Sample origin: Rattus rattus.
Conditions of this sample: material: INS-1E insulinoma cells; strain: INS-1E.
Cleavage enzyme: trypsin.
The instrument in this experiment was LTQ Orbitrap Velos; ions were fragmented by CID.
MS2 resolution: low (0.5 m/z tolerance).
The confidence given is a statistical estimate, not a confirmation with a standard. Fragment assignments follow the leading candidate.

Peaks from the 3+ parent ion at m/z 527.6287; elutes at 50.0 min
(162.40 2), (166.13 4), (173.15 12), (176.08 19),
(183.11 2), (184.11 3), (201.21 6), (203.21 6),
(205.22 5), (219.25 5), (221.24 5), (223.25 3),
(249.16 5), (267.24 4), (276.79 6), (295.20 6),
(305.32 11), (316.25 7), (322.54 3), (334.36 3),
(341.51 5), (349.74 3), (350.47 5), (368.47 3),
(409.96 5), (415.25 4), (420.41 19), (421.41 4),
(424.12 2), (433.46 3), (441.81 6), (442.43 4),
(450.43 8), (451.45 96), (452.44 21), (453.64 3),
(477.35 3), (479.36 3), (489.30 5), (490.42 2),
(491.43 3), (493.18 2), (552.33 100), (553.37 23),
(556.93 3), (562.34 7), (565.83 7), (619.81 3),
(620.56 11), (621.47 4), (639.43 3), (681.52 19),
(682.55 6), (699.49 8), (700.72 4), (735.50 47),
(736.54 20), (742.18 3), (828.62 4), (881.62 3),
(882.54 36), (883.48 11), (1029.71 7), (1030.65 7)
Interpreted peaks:
* 451.45 = y1 +K(+304.21)
* 552.33 = y2 +T
* 699.49 = y3 +F
* 420.41 = b1 +(+304.21)-D
* 620.56 = b3 +SL
* 735.50 = b4 +D
* 882.54 = b5 +F
* 1029.71 = b6 +F
* 681.52 = y3-H2O
* 479.36 = a2
* 421.41 = b1 13C
* 452.44 = y1 13C
* 553.37 = y2 13C
* 621.47 = b3 13C
* 736.54 = b4 13C
* 883.48 = b5 13C
Candidate: (+304.21)-DSLDFFTK(+304.21), 99%
Modified residues: an iTRAQ 8-plex tag on the N-terminus and an iTRAQ 8-plex tag on K8; Precursor error: -4.1 ppm; Matched intensity: 65%; Bond coverage: 6 of 7; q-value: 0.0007; Source protein: Guanine nucleotide-binding protein-like 3 (Gnl3, Q811S9); Location: 355-362